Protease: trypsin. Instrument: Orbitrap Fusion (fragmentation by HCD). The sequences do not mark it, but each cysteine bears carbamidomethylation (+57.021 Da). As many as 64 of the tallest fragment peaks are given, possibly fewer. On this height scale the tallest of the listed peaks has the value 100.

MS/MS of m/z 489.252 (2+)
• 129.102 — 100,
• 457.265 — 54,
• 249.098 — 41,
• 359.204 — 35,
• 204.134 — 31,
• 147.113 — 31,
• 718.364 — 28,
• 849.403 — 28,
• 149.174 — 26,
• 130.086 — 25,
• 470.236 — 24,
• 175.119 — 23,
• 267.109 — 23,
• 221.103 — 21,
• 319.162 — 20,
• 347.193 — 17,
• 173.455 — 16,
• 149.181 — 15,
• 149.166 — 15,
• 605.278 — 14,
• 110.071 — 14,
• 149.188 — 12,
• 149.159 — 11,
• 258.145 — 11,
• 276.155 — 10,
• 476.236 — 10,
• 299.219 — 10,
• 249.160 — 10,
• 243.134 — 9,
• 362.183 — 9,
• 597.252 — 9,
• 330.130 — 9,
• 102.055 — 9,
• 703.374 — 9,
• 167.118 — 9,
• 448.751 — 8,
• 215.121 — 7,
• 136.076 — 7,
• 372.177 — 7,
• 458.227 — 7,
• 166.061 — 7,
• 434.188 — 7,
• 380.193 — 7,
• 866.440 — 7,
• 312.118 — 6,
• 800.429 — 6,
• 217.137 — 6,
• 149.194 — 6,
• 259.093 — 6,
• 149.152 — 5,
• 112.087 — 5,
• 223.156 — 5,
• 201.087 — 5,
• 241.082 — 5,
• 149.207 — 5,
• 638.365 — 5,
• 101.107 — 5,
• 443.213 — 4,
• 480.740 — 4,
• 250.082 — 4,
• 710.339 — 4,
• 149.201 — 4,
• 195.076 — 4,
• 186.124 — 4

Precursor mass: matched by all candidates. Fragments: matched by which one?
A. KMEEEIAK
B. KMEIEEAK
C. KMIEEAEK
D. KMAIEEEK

KMIEEAEK, choice C. How many b and y ions does each candidate match? 3 for A, 5 for B, 7 for C and 4 for D.

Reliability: almost certain
Ion assignments:
  101.107 a1
  102.055 imm. E
  129.102 y1-H2O
  130.086 y1-NH3
  147.113 y1
  258.145 y2-H2O
  276.155 y2
  312.118 internal EEA-H2O
  330.130 internal EEA
  347.193 y3
  372.177 internal IEE
  443.213 internal IEEA
  458.227 y4-H2O
  476.236 y4
  480.740 precursor-NH3++
  605.278 y5
  718.364 y6
  849.403 y7